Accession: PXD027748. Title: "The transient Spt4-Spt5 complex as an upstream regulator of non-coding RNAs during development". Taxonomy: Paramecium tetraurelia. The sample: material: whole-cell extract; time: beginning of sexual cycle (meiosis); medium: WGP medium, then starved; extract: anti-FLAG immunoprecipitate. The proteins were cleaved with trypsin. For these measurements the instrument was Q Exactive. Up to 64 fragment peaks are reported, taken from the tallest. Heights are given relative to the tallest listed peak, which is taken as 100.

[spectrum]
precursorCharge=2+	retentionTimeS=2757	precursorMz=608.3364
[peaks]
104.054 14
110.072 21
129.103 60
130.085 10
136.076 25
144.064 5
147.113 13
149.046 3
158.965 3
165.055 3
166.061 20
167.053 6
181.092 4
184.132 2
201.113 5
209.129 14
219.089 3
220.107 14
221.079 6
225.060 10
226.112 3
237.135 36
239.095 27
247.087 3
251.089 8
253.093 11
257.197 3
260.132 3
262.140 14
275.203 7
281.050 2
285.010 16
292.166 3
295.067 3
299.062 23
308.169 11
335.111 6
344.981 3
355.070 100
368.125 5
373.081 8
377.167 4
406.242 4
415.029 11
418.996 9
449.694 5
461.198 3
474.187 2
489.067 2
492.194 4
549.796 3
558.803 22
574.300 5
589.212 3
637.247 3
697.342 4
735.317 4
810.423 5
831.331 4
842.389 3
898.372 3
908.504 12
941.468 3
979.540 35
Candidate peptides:
  VHAFQNLMKK (prob. 99%)
Elemental formula: C55H90N16O13S
Precursor error: -0.9 ppm
Bond coverage: 7 of 9
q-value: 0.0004
Protein: 40s ribosomal protein S15, putative (GSPATT00000039001, Q6BFE0)
Residues: 53-62
Taxon: Paramecium tetraurelia
Order not shown by the fragments: F4-N6
Annotated peaks:
| m/z | ion |
|---|---|
| 129.103 | y1-18 |
| 237.135 | b2 |
| 979.540 | y8 |
| 558.803 | y9^2+ |
| 110.072 | imm. H |
| 104.054 | imm. M |
| 147.113 | y1 |
| 908.504 | y7 |
| 308.169 | b3 |
| 130.085 | y1-17 |
| 810.423 | b7 |
| 697.342 | b6 |
| 941.468 | b8 |
| 257.197 | y2-18 |